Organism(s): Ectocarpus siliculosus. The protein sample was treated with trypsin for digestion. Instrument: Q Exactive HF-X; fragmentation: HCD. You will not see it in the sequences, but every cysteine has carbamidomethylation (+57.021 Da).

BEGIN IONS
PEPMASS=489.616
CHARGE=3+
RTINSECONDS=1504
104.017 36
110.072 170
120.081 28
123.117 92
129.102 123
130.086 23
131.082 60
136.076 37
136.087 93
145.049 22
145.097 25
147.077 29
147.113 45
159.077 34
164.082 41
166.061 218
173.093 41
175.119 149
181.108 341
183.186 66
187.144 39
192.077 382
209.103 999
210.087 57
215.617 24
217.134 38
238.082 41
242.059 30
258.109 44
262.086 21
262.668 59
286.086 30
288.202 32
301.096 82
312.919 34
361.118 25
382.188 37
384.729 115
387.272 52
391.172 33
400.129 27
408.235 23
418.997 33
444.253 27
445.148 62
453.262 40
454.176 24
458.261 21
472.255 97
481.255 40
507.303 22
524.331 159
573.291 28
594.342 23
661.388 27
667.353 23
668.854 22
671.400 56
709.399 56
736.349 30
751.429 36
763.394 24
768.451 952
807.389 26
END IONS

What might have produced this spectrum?
AERVPVGPHHVLR
Match probability: 0.99
Close rivals: none

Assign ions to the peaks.
H immonium at 110.072, y(4) at 524.331, y(1) at 175.119, b(9)++ at 472.255, y(4)++ at 262.668, b(7) at 709.399, y(3) at 387.272, a(2) at 173.093, y(2) at 288.202, y(5) at 661.388, y(7)++ at 408.235, y(4)-NH3 at 507.303

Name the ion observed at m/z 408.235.
Peak at m/z 408.235, assigned y(7)++: the last 7 residues (GPHHVLR), charge 2+.